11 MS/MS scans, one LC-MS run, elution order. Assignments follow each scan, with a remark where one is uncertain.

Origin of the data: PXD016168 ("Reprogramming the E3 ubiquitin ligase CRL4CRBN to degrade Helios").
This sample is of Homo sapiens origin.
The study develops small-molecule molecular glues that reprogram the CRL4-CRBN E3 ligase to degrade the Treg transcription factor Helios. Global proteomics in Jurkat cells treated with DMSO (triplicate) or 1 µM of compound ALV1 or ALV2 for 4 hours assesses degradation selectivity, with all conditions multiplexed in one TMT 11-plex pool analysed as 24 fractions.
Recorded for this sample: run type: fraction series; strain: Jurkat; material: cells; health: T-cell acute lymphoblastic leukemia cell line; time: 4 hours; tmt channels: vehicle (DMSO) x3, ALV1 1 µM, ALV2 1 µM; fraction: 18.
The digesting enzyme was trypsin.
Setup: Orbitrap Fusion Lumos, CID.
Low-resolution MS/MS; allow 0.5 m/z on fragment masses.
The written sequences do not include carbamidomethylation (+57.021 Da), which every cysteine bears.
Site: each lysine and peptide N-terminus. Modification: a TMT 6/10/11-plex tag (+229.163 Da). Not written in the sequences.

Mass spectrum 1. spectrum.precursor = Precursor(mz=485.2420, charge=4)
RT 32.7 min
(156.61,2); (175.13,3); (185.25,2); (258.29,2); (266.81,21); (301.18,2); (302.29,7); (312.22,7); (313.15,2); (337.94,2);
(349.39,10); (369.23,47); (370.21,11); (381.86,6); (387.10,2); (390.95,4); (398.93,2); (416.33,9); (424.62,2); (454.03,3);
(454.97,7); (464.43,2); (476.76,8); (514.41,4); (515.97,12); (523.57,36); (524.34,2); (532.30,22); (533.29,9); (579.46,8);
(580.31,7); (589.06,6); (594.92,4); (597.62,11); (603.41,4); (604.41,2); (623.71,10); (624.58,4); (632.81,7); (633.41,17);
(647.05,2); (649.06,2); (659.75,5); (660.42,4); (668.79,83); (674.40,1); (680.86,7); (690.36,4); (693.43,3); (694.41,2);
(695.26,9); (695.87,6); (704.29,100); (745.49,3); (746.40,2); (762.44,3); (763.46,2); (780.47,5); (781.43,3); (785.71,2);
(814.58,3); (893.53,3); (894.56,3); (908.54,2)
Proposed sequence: EGYNSIHYAAAYGHR
Confidence: 99%
Other contenders: none found
Identified fragments: 175.13 -> y1, 266.81 -> y4^2, 312.22 -> y2, 349.39 -> y9^3, 369.23 -> y3, 370.21 -> y3 13C, 416.33 -> b2, 454.97 -> y8^2, 515.97 -> b7^2, 523.57 -> y9^2, 532.30 -> y4, 533.29 -> y4 13C, 579.46 -> b3, 597.62 -> b8^2, 603.41 -> y5, 604.41 -> y5 13C, 623.71 -> y11^2 or b9-18^2, 632.81 -> b9^2, 668.79 -> b10^2, 674.40 -> y6, 693.43 -> b4, 695.26 -> b11-18^2 or b11-17^2, 704.29 -> b11^2, 745.49 -> y7, 780.47 -> b5, 893.53 -> b6, 908.54 -> y8

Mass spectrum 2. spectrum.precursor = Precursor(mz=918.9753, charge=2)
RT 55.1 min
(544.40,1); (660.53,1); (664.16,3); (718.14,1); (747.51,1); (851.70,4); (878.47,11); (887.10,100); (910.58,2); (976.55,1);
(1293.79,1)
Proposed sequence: GAWGNNM[Oxidation]NSGLNK
Confidence: 90%
Other contenders: none found
Identified fragments: 544.40 -> b3, 660.53 -> y4, 747.51 -> y5, 976.55 -> b7

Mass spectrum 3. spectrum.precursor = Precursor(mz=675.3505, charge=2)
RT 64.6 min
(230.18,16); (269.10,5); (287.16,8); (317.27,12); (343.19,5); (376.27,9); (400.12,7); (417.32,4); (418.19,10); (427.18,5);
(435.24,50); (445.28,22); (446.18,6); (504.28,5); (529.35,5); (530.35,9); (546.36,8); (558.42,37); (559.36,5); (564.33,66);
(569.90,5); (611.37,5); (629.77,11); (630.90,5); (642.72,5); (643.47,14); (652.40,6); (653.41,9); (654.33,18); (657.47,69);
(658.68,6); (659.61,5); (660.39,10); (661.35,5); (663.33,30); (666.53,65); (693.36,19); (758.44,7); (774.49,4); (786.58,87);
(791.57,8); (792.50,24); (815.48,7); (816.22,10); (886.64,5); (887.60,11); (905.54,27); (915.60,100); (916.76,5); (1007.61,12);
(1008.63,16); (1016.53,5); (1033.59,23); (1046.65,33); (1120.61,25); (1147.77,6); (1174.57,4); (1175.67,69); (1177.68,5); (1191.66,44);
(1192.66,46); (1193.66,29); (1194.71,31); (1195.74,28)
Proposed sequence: SQLVEEMER
Confidence: 99%
Other contenders: none found
Identified fragments: 287.16 -> y2-17, 317.27 -> b1, 418.19 -> y3-17, 435.24 -> y3, 445.28 -> b2, 446.18 -> b2 13C, 530.35 -> a3, 546.36 -> y4-18, 558.42 -> b3, 559.36 -> b3 13C, 564.33 -> y4, 657.47 -> b4, 666.53 -> precursor-18^2, 693.36 -> y5, 774.49 -> y6-18, 786.58 -> b5, 792.50 -> y6, 887.60 -> a6 or y7-18, 905.54 -> y7, 915.60 -> b6, 916.76 -> b6 13C, 1016.53 -> y8-17, 1033.59 -> y8, 1046.65 -> b7, 1175.67 -> b8

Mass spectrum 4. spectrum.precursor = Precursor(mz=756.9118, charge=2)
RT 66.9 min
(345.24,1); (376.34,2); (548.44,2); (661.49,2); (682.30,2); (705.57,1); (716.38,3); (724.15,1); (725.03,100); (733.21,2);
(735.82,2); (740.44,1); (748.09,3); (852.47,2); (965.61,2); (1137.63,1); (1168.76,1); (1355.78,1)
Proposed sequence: DQLFM[Oxidation]QEK
Confidence: 75%
Other contenders: none found
Identified fragments: 345.24 -> b1, 376.34 -> y1, 716.38 -> b4-17, 748.09 -> precursor-18^2, 852.47 -> a5, 1137.63 -> b7

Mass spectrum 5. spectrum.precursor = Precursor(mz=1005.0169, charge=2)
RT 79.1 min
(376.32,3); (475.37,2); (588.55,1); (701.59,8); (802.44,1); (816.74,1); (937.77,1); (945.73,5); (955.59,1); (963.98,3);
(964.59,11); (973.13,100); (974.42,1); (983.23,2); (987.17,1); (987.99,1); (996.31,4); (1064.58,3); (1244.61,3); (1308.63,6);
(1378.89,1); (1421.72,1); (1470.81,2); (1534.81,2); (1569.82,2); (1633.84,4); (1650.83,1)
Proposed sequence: ENGTGNM[Oxidation]DEDLLVK
Confidence: 99%
Other contenders: none found
Identified fragments: 376.32 -> y1, 475.37 -> y2, 588.55 -> y3, 701.59 -> y4, 816.74 -> y5, 945.73 -> y6, 996.31 -> precursor-18^2, 1064.58 -> b8, 1308.63 -> b10, 1421.72 -> b11, 1534.81 -> b12, 1633.84 -> b13

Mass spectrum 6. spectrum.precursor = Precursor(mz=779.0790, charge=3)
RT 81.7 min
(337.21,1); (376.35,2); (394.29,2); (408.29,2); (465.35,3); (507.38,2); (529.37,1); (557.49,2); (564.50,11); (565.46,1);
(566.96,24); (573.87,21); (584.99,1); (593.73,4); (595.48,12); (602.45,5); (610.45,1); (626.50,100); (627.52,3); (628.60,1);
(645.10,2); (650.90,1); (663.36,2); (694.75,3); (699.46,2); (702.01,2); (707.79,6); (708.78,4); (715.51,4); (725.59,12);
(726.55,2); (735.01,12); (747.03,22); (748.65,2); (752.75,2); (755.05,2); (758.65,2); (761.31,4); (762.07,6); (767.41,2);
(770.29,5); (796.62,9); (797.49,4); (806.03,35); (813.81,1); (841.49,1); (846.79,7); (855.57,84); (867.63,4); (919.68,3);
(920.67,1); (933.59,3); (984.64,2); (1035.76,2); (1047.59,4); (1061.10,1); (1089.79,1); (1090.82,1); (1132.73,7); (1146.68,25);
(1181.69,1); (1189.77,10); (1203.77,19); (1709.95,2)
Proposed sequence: AASGGSGSENVGPPAAAVPGPLSR
Confidence: 90%
Other contenders: none found
Identified fragments: 566.96 -> y12^2, 573.87 -> b11^2, 595.48 -> y13^2, 602.45 -> b12^2, 626.50 -> y6, 627.52 -> y6 13C, 725.59 -> y7, 726.55 -> y7 13C, 735.01 -> b15^2, 796.62 -> y8, 797.49 -> y8 13C, 806.03 -> b17^2, 846.79 -> b18-18^2, 855.57 -> b18^2, 867.63 -> y9, 933.59 -> b9, 1047.59 -> b10, 1132.73 -> y12, 1146.68 -> b11, 1189.77 -> y13, 1203.77 -> b12, 1709.95 -> b18

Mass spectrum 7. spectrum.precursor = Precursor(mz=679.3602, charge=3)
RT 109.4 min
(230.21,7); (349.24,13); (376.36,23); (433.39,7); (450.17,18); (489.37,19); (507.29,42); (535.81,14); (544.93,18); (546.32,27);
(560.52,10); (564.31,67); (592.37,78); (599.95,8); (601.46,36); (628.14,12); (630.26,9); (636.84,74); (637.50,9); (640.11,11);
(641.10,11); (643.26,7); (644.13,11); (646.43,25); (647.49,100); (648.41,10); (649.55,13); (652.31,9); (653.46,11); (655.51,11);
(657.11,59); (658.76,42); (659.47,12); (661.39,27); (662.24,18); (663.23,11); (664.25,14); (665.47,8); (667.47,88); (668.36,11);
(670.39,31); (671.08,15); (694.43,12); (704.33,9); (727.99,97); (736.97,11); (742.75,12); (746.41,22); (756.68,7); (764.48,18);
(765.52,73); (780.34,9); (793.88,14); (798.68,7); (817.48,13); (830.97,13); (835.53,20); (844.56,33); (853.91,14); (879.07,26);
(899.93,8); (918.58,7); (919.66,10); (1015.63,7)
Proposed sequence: NM[Oxidation]PGLSAATLASLGGTSSR
Confidence: 90%
Other contenders: none found
Identified fragments: 349.24 -> y3, 433.39 -> y4-17, 450.17 -> y4, 489.37 -> y5-18, 507.29 -> y5, 544.93 -> b9^2, 546.32 -> y6-18, 564.31 -> y6, 592.37 -> b10-18^2, 601.46 -> b10^2, 636.84 -> b11^2, 640.11 -> y14^2, 659.47 -> y7-18, 727.99 -> b13-18^2, 736.97 -> b13^2, 746.41 -> y8-18, 756.68 -> b14-18^2, 764.48 -> y8, 765.52 -> b14^2, 793.88 -> b15^2, 817.48 -> a6 or y9-18, 835.53 -> y9, 844.56 -> b16^2, 879.07 -> b17-18^2

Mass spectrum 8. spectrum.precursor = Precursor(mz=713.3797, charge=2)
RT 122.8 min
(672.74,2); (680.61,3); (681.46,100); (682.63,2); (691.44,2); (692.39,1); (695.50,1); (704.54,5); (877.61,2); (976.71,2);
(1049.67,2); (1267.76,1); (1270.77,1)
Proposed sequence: FWNSIVM[Oxidation]QR
Confidence: 90%
Other contenders: none found
Identified fragments: 704.54 -> precursor-18^2, 877.61 -> b5, 976.71 -> b6

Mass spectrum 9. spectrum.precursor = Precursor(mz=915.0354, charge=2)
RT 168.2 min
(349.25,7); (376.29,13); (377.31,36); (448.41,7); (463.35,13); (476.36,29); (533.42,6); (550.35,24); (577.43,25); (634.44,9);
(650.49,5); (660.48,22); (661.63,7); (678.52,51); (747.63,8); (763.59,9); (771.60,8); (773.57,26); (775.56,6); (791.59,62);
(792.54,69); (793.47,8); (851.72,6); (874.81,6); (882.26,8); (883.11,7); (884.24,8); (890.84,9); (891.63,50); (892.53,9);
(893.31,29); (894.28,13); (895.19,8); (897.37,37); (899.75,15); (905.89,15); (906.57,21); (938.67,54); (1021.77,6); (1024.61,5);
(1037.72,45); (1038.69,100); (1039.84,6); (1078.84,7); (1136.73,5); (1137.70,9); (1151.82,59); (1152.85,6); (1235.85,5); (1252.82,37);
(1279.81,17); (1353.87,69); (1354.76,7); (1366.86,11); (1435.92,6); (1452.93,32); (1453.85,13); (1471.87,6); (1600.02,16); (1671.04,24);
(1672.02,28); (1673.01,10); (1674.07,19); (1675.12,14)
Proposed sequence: FVTTLFVNQSSK
Confidence: 99%
Other contenders: none found
Identified fragments: 349.25 -> a1, 376.29 -> y1, 377.31 -> b1, 448.41 -> a2, 463.35 -> y2, 476.36 -> b2, 533.42 -> y3-17, 550.35 -> y3, 577.43 -> b3, 650.49 -> a4, 660.48 -> b4-18 or y4-18, 678.52 -> y4 or b4, 763.59 -> a5, 773.57 -> b5-18, 775.56 -> y5-17, 791.59 -> b5, 792.54 -> y5, 793.47 -> y5 13C, 891.63 -> y6, 892.53 -> y6 13C, 905.89 -> precursor-18^2, 938.67 -> b6, 1021.77 -> y7-17, 1037.72 -> b7, 1038.69 -> y7, 1039.84 -> y7 13C, 1151.82 -> y8, 1152.85 -> y8 13C, 1235.85 -> y9-17, 1252.82 -> y9, 1279.81 -> b9, 1353.87 -> y10, 1354.76 -> y10 13C, 1366.86 -> b10, 1452.93 -> y11

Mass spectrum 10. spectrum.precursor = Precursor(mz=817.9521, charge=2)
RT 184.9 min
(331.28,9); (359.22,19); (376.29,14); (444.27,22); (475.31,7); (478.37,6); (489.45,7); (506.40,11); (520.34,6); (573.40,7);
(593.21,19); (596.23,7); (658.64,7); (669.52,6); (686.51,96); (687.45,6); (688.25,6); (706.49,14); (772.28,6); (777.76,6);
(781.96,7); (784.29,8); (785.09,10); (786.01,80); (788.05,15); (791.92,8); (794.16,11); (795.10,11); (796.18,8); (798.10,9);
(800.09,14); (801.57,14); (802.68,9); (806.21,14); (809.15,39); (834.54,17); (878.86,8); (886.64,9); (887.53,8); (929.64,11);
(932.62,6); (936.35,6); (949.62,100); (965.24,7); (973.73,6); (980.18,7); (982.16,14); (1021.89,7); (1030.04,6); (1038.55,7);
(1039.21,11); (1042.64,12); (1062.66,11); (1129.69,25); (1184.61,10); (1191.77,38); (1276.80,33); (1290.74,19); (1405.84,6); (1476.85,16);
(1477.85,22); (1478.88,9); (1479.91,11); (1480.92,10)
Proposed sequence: EFSLQDIEVLGR
Confidence: 99%
Other contenders: none found
Identified fragments: 331.28 -> a1, 359.22 -> b1, 444.27 -> y4, 478.37 -> a2, 506.40 -> b2, 573.40 -> y5, 669.52 -> y6-17, 686.51 -> y6, 687.45 -> y6 13C, 706.49 -> b4, 801.57 -> y7, 802.68 -> y7 13C, 809.15 -> precursor-18^2, 834.54 -> b5, 929.64 -> y8, 932.62 -> b6-17, 949.62 -> b6, 1042.64 -> y9, 1062.66 -> b7, 1129.69 -> y10, 1191.77 -> b8, 1276.80 -> y11, 1290.74 -> b9

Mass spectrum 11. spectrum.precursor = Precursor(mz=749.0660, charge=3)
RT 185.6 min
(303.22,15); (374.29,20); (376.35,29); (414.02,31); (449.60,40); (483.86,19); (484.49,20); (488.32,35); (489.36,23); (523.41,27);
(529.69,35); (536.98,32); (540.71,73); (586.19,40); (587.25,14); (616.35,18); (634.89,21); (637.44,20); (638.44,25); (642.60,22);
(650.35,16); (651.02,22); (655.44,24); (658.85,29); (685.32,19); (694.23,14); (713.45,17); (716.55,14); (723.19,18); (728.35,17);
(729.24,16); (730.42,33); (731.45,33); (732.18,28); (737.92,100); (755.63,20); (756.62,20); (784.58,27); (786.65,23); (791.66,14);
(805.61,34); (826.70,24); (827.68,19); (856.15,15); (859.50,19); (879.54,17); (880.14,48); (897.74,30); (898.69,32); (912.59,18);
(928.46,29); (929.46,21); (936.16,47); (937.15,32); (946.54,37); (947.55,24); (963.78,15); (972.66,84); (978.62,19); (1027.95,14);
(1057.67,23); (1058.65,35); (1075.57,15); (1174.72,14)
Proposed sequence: VITVLAACLESENQNAQR
Confidence: 99%
Other contenders: none found
Identified fragments: 303.22 -> y2, 374.29 -> y3, 488.32 -> y4, 586.19 -> b9^2, 616.35 -> y5, 642.60 -> b4, 650.35 -> b10^2, 694.23 -> b11^2, 713.45 -> y6-17, 730.42 -> y6, 755.63 -> b5, 826.70 -> b6, 859.50 -> y7, 879.54 -> b14^2 or b7-18, 897.74 -> b7, 928.46 -> y8-18, 929.46 -> y8-18 13C, 946.54 -> y8, 947.55 -> y8 13C, 1057.67 -> b8, 1075.57 -> y9